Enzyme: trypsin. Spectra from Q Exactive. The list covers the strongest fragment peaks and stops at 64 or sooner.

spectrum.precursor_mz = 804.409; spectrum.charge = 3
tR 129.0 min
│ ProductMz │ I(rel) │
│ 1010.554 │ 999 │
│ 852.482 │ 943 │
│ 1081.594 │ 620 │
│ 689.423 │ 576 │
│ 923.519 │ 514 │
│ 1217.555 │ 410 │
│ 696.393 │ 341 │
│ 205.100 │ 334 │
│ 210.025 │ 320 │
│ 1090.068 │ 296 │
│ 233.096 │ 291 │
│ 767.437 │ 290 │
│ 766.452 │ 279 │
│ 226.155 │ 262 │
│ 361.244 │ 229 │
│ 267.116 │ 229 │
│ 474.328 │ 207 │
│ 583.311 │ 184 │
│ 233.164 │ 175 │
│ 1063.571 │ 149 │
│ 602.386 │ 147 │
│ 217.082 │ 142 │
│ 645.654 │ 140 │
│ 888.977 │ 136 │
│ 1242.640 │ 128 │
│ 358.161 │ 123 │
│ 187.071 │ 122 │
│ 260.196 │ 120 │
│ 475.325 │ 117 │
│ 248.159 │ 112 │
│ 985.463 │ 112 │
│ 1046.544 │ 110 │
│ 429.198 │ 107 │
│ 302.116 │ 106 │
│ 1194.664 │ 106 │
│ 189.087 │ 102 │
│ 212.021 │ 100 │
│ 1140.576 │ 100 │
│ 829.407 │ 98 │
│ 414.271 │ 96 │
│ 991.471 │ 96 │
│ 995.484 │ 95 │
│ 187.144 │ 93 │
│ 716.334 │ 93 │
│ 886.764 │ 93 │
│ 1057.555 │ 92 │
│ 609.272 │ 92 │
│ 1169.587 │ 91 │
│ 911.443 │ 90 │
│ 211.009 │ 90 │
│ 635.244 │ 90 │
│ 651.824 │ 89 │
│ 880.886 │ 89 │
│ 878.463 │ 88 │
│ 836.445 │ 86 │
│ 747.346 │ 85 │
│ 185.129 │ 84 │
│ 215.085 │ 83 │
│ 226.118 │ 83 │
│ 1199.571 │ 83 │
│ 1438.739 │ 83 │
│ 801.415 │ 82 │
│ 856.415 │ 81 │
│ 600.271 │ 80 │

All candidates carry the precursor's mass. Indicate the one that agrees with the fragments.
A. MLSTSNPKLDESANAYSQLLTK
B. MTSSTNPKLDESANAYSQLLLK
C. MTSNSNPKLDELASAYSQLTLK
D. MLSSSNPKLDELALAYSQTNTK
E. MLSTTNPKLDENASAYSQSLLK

C fits best.

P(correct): 0.99
Annotated peaks: 185.13 -> int(LA) | 189.09 -> int(TS) | 205.10 -> a2 | 215.09 -> b2-H2O | 226.16 -> int(PK) | 233.10 -> b2 | 260.20 -> y2 | 302.12 -> b3-H2O | 358.16 -> int(LDE) | 361.24 -> y3 | 429.20 -> int(DELA) | 474.33 -> y4 | 583.31 -> int(PKLDE) | 600.27 -> b11-H2O^2 | 602.39 -> y5 | 609.27 -> b11^2 | 635.24 -> b6 | 689.42 -> y6 | 696.39 -> int(PKLDEL) | 852.48 -> y7 | 888.98 -> y16^2 | 923.52 -> y8 | 1010.55 -> y9 | 1046.54 -> y19^2 | 1063.57 -> y10-H2O | 1081.59 -> y10 | 1090.07 -> y20^2 | 1140.58 -> y21^2 | 1194.66 -> y11 | 1217.56 -> b11 | 1438.74 -> y13